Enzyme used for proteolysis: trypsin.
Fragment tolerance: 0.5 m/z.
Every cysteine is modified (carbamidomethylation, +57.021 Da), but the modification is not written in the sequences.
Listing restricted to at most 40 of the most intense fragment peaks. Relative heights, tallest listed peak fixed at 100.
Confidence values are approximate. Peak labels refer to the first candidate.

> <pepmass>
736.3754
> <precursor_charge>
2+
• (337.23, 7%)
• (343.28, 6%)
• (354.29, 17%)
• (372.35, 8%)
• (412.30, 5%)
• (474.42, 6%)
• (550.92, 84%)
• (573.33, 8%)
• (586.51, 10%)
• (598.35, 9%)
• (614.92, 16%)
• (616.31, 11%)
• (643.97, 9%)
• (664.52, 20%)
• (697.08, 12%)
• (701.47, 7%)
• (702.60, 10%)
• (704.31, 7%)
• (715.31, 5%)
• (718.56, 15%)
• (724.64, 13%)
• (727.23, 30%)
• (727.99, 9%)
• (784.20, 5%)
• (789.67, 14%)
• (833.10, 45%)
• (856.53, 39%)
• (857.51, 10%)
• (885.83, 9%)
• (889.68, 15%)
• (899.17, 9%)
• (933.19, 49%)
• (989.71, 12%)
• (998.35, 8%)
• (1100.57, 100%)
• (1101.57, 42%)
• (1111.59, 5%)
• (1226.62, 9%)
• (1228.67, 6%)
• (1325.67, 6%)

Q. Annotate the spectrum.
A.
343.28 y3-H2O
354.29 b5-H2O
372.35 b5
474.42 y4
550.92 y10++
573.33 y5
586.51 y11++
598.35 b7-H2O
614.92 y12++
616.31 b7
664.52 y13++
702.60 y6
727.23 precursor-H2O++
856.53 y8
857.51 y8 isotope
998.35 b11
1100.57 y10
1101.57 y10 isotope
1111.59 b12
1226.62 b13
1228.67 y12
1325.67 b14

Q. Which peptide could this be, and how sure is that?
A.
#1 GSVGAPM(+15.99)PGEVIDVK: 0.99

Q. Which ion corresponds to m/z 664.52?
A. The identity of the m/z 664.52 peak is y13++: the last 13 residues (VGAPMPGEVIDVK), charge 2+.

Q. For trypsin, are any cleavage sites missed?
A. Missed sites: 0.